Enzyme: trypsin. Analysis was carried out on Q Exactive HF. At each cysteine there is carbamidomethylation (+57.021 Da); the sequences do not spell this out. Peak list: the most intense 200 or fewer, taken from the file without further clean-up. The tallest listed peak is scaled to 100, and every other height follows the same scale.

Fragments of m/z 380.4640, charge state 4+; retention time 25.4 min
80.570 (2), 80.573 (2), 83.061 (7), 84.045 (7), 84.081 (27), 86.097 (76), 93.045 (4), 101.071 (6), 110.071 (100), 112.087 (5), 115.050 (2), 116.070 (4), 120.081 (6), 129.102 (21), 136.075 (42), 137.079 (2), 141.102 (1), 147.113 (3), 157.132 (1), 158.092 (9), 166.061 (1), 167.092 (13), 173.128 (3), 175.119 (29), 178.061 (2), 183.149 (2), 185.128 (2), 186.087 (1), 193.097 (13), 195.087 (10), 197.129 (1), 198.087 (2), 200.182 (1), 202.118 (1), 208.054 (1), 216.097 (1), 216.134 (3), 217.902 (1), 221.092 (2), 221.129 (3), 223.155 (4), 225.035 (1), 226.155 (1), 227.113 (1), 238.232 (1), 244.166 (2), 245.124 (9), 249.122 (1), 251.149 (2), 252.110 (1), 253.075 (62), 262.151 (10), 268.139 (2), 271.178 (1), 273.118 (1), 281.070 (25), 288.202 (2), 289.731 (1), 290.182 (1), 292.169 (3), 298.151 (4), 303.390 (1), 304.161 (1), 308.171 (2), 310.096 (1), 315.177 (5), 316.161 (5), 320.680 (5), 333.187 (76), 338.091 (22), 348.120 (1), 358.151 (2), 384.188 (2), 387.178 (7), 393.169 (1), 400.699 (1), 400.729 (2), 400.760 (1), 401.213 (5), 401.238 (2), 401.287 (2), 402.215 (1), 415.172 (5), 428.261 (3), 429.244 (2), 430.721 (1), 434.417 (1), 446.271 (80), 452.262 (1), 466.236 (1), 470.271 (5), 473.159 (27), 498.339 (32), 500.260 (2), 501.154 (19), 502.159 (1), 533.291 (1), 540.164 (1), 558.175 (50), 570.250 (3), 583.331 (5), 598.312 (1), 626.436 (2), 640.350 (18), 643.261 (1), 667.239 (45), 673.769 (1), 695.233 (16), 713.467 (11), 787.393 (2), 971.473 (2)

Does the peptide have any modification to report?
No modifications to list.

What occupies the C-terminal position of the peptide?
Arginine, R.

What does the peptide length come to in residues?
Length: 14 residues.

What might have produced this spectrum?
1. KQSGYGGQSKPILR [98%]

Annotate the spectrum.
[(175.119, "y1+"), (288.202, "y2+"), (401.287, "y3+"), (498.339, "y4+"), (626.436, "y5+"), (713.467, "y6+"), (401.213, "b4+"), (158.092, "y1-NH3+"), (271.178, "y2-NH3+"), (120.081, "b2-H2O++"), (384.188, "b4-NH3+"), (273.118, "int. QSG"), (84.045, "immonium Q-NH3"), (84.081, "immonium K-NH3"), (86.097, "immonium L/I"), (101.071, "immonium Q"), (112.087, "immonium R-NH3"), (136.075, "immonium Y"), (137.079, "immonium Y M+1"), (402.215, "b4+ M+1")]

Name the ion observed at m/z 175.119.
At m/z 175.119 the ion is y1+, which denotes the last residue (R), charge 1+.

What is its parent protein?
60S ribosomal protein L44 (G4VMB5), residues 46 to 59.

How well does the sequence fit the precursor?
The calculated m/z equals 380.4651; accordingly, the error equals -3.0 ppm.

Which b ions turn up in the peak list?
b4.